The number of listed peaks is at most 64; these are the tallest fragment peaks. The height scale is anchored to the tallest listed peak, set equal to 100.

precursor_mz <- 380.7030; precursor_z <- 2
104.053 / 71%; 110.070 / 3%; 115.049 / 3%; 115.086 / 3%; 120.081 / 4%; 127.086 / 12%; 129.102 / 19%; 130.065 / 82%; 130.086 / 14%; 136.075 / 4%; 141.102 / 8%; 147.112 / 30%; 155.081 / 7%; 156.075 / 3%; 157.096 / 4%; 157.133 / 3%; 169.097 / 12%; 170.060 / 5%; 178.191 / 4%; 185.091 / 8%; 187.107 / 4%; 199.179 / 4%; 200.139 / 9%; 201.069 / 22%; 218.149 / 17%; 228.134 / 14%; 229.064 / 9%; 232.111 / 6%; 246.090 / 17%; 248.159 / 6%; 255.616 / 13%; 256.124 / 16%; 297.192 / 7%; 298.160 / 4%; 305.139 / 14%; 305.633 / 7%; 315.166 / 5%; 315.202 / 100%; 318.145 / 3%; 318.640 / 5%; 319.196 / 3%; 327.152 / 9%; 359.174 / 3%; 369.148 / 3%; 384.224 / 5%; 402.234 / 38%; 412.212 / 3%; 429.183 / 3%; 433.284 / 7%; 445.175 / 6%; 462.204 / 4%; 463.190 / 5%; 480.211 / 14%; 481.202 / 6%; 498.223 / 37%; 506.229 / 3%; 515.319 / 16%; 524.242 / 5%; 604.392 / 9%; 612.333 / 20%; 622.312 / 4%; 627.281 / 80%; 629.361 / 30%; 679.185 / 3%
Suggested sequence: MNLSPAK - firm
Error: -4.5 ppm
Intensity explained: 51%
Bond coverage: 6 of 6
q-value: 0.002
Fragment ions:
147.112 y1
218.149 y2
315.202 y3
402.234 y4
515.319 y5
629.361 y6
246.090 b2
359.174 b3
129.102 y1-H2O
130.086 y1-NH3
200.139 y2-H2O
297.192 y3-H2O
384.224 y4-H2O
612.333 y6-NH3
229.064 b2-NH3
429.183 b4-NH3
141.102 int(PA-CO)
157.096 int(SP-CO)
169.097 int(PA)
185.091 int(SP)
228.134 int(NL)
315.166 int(NLS)
104.053 imm M

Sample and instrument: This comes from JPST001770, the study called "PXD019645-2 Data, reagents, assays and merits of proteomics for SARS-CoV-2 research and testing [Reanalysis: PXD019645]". enzyme=trypsin. MS used: Orbitrap Fusion Lumos.